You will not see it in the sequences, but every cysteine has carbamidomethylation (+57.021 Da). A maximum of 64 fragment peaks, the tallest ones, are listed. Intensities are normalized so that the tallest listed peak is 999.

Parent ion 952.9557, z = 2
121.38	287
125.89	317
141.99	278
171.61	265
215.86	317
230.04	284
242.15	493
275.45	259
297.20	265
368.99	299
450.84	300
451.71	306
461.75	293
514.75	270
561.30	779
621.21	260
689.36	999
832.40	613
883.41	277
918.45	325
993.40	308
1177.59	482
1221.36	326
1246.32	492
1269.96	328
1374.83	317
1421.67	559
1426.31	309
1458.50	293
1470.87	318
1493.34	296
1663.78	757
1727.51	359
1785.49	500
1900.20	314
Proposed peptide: IQNQDEM[Oxidation]LK[Succinyl]QGTLDR (40%)
Explained peaks: 242.15: b_2, 561.30: y_5, 689.36: y_6, 832.40: y_13^2, 1177.59: y_9, 1421.67: y_11, 1663.78: y_13

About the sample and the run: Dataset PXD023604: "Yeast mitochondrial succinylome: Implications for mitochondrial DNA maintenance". The sample was taken from Saccharomyces cerevisiae. Digestion of the proteins employed trypsin. Instrument: LTQ Orbitrap Elite (fragmentation by HCD).